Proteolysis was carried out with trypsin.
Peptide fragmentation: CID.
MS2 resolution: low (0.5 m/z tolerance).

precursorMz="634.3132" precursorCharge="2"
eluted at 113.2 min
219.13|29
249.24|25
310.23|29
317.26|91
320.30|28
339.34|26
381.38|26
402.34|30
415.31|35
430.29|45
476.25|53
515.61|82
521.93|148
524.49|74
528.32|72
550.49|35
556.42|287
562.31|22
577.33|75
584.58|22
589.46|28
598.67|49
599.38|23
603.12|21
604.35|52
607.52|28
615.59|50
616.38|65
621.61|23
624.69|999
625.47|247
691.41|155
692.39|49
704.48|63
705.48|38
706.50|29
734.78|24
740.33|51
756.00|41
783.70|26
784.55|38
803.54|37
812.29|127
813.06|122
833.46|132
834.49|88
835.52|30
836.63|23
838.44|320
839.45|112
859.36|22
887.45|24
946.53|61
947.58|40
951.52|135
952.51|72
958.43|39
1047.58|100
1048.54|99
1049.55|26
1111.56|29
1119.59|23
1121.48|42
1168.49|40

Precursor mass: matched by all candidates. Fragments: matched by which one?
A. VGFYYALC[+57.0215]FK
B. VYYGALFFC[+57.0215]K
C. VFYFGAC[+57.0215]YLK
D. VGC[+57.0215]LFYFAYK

D - VGC[+57.0215]LFYFAYK.

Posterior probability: 99%
Peak annotations:
310.23  y2
317.26  b3
381.38  y3
402.34  a4
430.29  b4
476.25  y7++
528.32  y4
556.42  y8++
577.33  b5
691.41  y5
692.39  y5 iso1
740.33  b6
838.44  y6
839.45  y6 iso1
887.45  b7
951.52  y7
952.51  y7 iso1
958.43  b8
1111.56  y8
1121.48  b9
1168.49  y9